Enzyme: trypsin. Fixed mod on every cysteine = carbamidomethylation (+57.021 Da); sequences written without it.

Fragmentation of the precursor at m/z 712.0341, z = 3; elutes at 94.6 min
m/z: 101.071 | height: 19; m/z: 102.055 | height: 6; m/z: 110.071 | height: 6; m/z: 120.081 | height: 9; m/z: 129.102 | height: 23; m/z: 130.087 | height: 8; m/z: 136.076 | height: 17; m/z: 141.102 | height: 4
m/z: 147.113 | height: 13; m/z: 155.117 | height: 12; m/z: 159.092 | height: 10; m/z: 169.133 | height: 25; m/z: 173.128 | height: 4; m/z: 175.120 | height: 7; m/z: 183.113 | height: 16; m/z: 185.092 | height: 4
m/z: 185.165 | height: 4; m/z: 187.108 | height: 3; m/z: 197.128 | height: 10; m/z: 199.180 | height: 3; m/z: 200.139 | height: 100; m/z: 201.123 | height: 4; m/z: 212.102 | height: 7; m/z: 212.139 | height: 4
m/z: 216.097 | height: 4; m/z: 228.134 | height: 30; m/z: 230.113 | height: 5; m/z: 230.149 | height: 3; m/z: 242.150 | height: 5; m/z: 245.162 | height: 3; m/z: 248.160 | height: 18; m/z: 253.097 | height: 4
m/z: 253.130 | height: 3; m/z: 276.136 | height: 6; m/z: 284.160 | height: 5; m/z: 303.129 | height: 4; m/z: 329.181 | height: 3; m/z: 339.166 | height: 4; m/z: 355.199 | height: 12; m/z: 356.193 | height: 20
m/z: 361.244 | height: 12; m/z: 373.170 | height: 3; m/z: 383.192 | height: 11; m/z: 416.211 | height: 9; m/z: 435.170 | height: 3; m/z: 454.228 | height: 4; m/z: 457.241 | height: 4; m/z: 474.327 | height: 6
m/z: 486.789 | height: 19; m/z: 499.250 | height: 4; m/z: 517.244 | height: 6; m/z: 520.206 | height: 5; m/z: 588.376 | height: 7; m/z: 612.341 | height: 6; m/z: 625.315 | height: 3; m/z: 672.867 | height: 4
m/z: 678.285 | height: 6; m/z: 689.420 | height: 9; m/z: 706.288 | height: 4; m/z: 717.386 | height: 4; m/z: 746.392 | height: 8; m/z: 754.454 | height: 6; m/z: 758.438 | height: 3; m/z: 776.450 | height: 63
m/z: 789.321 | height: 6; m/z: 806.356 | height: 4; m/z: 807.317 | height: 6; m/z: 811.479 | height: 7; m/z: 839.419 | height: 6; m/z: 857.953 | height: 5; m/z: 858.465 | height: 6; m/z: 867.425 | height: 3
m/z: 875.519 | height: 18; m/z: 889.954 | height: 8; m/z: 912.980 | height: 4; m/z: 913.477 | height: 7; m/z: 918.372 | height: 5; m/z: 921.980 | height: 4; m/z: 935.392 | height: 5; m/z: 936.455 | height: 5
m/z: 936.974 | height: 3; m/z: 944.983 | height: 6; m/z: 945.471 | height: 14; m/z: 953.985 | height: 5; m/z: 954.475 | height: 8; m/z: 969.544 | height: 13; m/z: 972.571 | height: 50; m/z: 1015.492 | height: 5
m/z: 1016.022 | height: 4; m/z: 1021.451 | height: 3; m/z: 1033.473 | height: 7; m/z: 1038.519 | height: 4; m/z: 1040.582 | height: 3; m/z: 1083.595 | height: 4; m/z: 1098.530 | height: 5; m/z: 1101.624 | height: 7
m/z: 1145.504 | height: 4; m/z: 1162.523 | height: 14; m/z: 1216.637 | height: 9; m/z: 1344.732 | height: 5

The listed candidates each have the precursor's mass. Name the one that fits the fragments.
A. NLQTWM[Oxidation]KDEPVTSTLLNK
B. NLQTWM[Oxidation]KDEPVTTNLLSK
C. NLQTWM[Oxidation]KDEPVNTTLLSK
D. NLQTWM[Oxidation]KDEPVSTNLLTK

D = NLQTWM[Oxidation]KDEPVSTNLLTK.

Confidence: 0.99
Ion assignments:
y(1) 147.113
y(2) 248.160
y(3) 361.244
y(4) 474.327
y(5) 588.376
y(6) 689.420
y(7) 776.450
y(8) 875.519
y(9) 972.571
y(9)^2+ 486.789
y(10) 1101.624
y(11) 1216.637
y(12) 1344.732
y(12)^2+ 672.867
y(13)^2+ 746.392
y(14)^2+ 839.419
y(15)^2+ 889.954
y(16)^2+ 953.985
b(2) 228.134
b(3) 356.193
b(4) 457.241
b(8) 1033.473
b(8)^2+ 517.244
b(9) 1162.523
y(1)-H2O 129.102
y(1)-NH3 130.087
y(2)-H2O 230.149
y(7)-H2O 758.438
y(10)-H2O 1083.595
y(15)-CH4SO^2+ 857.953
y(16)-CH4SO^2+ 921.980
y(16)-H2O^2+ 944.983
y(16)-NH3^2+ 945.471
b(3)-NH3 339.166
b(5)-H2O 625.315
b(9)-NH3 1145.504
a(2) 200.139
PV-CO internal 169.133
VS internal 187.108
PV internal 197.128
QT-H2O internal 212.102
TN internal 216.097
QT internal 230.113
LQ internal 242.150
M[Oxidation]K internal 276.136
PVS internal 284.160
STN internal 303.129
TNL internal 329.181
KDE internal 373.170
STNL internal 416.211
TWM[Oxidation] internal 435.170
PVSTN internal 499.250
M[Oxidation]KDE internal 520.206
imm(Q) 101.071
imm(E) 102.055
imm(W) 159.092